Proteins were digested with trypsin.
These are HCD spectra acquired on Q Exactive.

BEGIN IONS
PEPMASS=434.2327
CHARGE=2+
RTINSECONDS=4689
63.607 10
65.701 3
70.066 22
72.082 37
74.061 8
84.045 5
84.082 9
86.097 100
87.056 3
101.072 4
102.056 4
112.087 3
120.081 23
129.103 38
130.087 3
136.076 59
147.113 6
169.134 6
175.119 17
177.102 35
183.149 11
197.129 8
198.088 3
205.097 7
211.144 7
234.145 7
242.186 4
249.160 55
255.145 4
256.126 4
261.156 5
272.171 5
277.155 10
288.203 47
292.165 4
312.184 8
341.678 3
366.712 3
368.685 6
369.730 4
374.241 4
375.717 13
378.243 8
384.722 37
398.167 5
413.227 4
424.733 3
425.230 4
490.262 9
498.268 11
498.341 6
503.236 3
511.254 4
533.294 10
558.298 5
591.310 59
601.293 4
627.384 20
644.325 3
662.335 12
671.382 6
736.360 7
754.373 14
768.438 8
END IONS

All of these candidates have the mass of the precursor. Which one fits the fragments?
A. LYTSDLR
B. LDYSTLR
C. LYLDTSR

A, peptide LYTSDLR. Match counts for b and y ions: 6 for A, 3 for B and 4 for C.

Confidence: near certain
Labelled peaks: 86.10 immonium L/I | 591.31 y5+ | 136.08 immonium Y | 249.16 a2+ | 288.20 y2+ | 175.12 y1+ | 754.37 y6+ | 277.16 b2+ | 490.26 y4+ | 74.06 immonium T | 736.36 y6-H2O+ | 368.69 y6-H2O++ | 425.23 p-H2O++ | 112.09 immonium R-NH3